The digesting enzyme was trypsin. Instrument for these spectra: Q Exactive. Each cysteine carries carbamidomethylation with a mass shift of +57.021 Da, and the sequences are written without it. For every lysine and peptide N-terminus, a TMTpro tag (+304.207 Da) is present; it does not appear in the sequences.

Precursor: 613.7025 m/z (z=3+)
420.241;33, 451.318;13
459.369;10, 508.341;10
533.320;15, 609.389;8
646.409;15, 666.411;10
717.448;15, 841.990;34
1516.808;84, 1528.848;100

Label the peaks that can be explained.
y1 at 451.318 | y2 at 508.341 | y3 at 609.389 | y4 at 666.411 | b1 at 420.241 | b2 at 533.320 | b3 at 646.409 | b4 at 717.448

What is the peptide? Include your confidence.
DLIAQARTGTGK
Est. probability: 99%

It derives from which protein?
ATP-dependent RNA helicase DDX50 (DDX50, Q9BQ39), residues 176 to 187; number of other genes with the same peptide: 1.

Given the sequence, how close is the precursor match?
The calculated value is m/z 613.7030, and the resulting error is -0.8 ppm.